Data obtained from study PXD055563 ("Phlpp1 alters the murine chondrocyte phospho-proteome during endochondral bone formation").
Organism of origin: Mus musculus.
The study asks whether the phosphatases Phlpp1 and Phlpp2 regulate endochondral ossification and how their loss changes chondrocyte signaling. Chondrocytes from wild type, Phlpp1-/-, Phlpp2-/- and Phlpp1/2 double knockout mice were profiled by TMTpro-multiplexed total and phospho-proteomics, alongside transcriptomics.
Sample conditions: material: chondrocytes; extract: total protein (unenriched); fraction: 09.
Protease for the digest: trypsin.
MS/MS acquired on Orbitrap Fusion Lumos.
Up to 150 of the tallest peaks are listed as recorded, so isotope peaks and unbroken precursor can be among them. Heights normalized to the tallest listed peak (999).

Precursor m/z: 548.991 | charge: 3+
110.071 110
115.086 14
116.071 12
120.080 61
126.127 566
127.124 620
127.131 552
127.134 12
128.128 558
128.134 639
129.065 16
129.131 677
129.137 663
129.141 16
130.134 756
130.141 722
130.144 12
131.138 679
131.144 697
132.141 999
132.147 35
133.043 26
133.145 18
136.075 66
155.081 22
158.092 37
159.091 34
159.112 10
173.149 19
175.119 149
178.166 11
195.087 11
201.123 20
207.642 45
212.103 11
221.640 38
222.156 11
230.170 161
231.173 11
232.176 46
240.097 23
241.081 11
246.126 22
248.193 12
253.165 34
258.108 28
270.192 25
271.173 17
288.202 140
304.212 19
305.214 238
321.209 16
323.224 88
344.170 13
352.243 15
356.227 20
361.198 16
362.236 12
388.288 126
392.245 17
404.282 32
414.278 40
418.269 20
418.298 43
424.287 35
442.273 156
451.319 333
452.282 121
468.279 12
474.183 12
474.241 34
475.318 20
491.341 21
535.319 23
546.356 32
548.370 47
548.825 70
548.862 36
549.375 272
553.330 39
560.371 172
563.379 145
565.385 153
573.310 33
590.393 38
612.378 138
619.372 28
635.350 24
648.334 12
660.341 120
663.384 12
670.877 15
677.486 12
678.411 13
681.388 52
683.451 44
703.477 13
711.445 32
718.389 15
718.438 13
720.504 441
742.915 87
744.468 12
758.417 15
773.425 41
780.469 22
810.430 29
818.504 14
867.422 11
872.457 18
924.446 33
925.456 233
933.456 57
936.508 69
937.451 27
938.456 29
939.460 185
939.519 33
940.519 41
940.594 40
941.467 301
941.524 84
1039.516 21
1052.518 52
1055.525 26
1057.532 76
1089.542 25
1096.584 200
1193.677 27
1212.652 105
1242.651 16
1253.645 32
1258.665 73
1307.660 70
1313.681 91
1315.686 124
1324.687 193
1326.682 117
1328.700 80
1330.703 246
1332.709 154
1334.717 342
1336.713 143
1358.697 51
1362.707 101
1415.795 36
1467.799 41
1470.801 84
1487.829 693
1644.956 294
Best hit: [TMTpro]-FTQEDLRK[TMTpro]
Chance of being right: 99%
Calculated mass: 1643.9492 Da
Share of listed intensity explained: 58%
Backbone bonds with an ion: 7 of 7
Source protein: Chondroitin sulfate proteoglycan 4 (Cspg4, Q8VHY0)
Protein positions: 1086-1093
Precursor neutral mass: 1643.951 Da
Order not shown by the fragments: none
Fragment annotation: [(120.080, "imm. F"), (126.127, "tag reporter"), (127.124, "tag reporter"), (127.131, "tag reporter"), (127.134, "tag reporter"), (128.128, "tag reporter"), (128.134, "tag reporter"), (129.131, "tag reporter"), (129.137, "tag reporter"), (129.141, "tag reporter"), (130.134, "tag reporter"), (130.141, "tag reporter"), (130.144, "tag reporter"), (131.138, "tag reporter"), (131.144, "tag reporter"), (132.141, "tag reporter"), (132.147, "tag reporter"), (133.145, "tag reporter"), (304.212, "y2(2+)"), (305.214, "intact tag"), (352.243, "y3-NH3(2+)"), (418.269, "y4(2+)"), (424.287, "a1"), (451.319, "y1"), (452.282, "b1"), (535.319, "b2-H2O"), (553.330, "b2"), (590.393, "y2-NH3"), (663.384, "b3-H2O"), (681.388, "b3"), (703.477, "y3-NH3"), (720.504, "y3"), (810.430, "b4"), (818.504, "y4-NH3"), (925.456, "b5"), (1193.677, "y7"), (1644.956, "precursor")]